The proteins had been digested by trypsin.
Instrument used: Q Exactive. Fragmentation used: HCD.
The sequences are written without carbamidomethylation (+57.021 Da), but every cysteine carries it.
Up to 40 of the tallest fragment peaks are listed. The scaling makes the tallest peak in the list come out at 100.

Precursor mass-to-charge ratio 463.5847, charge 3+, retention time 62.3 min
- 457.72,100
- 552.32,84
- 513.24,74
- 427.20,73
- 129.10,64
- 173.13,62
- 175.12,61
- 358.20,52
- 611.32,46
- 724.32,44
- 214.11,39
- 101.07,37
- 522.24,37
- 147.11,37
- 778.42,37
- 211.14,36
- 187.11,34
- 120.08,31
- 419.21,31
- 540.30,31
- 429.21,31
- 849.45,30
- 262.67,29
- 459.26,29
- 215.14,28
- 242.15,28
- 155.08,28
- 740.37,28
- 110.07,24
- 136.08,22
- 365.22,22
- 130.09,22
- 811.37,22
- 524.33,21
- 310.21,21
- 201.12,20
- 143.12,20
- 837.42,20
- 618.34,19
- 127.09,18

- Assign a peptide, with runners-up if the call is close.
  - ANRPLPEALHDR, high, 99%

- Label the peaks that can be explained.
  - 110.07: immonium H
- 175.12: y(1)+
- 214.11: y(3)++
- 419.21: y(7)++
- 427.20: y(3)+
- 524.33: a(5)+
- 552.32: b(5)+
- 611.32: y(5)+
- 740.37: y(6)+
- 778.42: b(7)+
- 837.42: y(7)+
- 849.45: b(8)+

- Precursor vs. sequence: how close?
  The calculated value is m/z 463.5846, and the resulting error is +0.2 ppm.